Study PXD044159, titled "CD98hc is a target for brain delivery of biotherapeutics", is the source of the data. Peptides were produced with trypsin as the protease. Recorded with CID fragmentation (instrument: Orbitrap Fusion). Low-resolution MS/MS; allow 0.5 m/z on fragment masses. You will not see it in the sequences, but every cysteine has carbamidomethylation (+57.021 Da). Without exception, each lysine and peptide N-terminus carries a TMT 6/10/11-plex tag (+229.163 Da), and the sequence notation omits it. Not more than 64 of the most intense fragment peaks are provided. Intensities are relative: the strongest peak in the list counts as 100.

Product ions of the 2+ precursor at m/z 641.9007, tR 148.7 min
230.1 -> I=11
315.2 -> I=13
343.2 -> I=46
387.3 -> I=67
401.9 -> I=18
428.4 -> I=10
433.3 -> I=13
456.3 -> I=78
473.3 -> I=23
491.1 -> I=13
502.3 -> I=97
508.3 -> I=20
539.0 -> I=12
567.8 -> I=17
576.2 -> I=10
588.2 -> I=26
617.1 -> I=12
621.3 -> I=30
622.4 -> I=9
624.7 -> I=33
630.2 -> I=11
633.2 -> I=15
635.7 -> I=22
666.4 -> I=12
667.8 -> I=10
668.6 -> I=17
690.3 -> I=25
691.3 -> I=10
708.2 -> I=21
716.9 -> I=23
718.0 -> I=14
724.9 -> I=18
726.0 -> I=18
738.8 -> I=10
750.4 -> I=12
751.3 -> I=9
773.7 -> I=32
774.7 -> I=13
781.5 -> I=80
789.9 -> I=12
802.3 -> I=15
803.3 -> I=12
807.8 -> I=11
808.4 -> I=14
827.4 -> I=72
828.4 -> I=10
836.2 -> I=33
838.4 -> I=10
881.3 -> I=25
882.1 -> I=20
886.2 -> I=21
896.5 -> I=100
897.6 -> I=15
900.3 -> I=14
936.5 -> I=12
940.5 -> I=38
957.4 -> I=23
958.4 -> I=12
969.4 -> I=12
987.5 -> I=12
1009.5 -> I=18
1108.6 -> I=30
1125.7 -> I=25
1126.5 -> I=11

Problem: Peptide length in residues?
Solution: Number of residues: 9.

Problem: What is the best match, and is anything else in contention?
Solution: LLPLDDIVR - 0.99

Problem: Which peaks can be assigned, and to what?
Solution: 315.2 -> a1, 343.2 -> b1, 387.3 -> y3, 428.4 -> a2, 456.3 -> b2, 502.3 -> y4, 666.4 -> b4, 781.5 -> b5, 827.4 -> y7, 828.4 -> y7 M+1, 896.5 -> b6, 897.6 -> b6 M+1, 940.5 -> y8, 1009.5 -> b7, 1108.6 -> b8

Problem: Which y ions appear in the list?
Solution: y3, y4, y7 and y8.